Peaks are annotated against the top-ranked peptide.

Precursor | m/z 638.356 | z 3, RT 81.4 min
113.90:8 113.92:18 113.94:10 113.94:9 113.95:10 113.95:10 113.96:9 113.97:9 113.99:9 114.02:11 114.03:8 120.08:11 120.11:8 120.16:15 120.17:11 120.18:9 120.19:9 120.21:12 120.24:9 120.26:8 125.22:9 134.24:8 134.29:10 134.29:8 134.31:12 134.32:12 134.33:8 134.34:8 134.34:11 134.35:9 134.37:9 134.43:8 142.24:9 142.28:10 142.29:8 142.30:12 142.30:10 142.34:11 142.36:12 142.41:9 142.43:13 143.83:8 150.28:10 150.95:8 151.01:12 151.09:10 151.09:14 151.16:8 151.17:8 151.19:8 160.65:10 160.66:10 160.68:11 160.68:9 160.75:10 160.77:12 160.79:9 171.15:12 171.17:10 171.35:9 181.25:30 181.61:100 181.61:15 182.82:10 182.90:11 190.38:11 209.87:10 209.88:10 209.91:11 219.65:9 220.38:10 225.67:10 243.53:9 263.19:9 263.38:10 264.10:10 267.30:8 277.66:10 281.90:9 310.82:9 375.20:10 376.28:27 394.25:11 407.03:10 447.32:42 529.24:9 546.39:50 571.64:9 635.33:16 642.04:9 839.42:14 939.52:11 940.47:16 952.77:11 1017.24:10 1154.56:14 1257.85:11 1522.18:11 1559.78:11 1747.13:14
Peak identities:
y1 376.28
y2 447.32
y3 546.39
b3 635.33
b5 839.42
b6 940.47
b8 1154.56
imm F 120.08
Call: [TMT6plex]-EEFGFTVDNVVAK[TMT6plex]
Posterior probability: 99%
Runners-up: none
Chemical formula: C82[13C]8H139N17[15N]2O26 | Calculated mass: 1912.0348 Da | Intensity explained: 16% | Backbone bonds with an ion: 7 of 12 | Protein: Transketolase 1 (tktA, P27302) | Residues: 646-658 | Organism: Escherichia coli | Specificity: one end was not made by the enzyme | Residues whose order the peaks leave open: E1-F3, G4-F5, V7-D8, N9-V10

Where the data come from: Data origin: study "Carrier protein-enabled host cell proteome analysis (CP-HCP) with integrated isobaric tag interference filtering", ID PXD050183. In terms of species, the sample is from Escherichia coli. The sample: strain: DH5-alpha; material: cell lysate digest; medium: LB broth. Cleavage enzyme: trypsin. Instrument: Orbitrap Fusion (fragmentation by HCD).